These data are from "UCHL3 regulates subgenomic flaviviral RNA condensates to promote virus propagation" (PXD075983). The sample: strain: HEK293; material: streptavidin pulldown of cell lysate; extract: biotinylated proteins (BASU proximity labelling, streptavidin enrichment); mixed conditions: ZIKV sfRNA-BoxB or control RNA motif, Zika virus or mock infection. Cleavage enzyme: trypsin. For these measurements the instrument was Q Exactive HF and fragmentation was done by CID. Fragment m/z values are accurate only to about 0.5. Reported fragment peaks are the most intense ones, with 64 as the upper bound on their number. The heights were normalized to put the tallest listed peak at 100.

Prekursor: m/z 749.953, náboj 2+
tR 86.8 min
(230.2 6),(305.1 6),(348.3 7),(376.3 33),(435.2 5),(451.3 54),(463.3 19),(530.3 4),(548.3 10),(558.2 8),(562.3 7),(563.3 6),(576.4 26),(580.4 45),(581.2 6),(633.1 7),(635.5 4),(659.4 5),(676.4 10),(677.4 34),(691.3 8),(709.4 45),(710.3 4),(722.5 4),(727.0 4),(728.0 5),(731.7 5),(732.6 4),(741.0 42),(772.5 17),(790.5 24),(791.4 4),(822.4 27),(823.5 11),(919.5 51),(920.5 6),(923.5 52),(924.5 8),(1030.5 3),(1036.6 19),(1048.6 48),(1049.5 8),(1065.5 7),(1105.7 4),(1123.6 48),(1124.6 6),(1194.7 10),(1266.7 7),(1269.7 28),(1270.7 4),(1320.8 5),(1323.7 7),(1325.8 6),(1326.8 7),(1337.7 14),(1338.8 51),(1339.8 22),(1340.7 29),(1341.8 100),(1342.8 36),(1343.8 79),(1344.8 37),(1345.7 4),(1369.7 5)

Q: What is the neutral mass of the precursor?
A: Multiplying (m/z − 1.00728) by 2 gives a neutral mass of 1497.891 Da.

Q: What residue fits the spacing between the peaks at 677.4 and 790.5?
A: The match is leucine or isoleucine (L/I): gap 113.1, residue mass 113.1.

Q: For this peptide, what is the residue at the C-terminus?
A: Lysine, i.e. K.

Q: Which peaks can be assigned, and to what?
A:
* 451.3 = y1
* 580.4 = y2
* 709.4 = y3
* 822.4 = y4
* 923.5 = y5
* 1036.6 = y6
* 1123.6 = y7
* 376.3 = b1
* 463.3 = b2
* 576.4 = b3
* 677.4 = b4
* 790.5 = b5
* 919.5 = b6
* 1048.6 = b7
* 691.3 = y3-H2O
* 1105.7 = y7-H2O
* 558.2 = b3-H2O
* 659.4 = b4-H2O
* 772.5 = b5-H2O
* 1030.5 = b7-H2O
* 348.3 = a1
* 435.2 = a2
* 548.3 = a3
* 741.0 = precursor-H2O 2+
* 581.2 = y2 isotope
* 710.3 = y3 isotope
* 791.4 = b5 isotope
* 823.5 = y4 isotope
* 920.5 = b6 isotope
* 924.5 = y5 isotope
* 1049.5 = b7 isotope
* 1124.6 = y7 isotope

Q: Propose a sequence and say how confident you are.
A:
  [TMTpro]-ASLTLEEK[TMTpro] [0.99]

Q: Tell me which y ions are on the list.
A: y1, y2, y3, y4, y5, y6 and y7.

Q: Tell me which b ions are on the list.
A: b1, b2, b3, b4, b5, b6 and b7.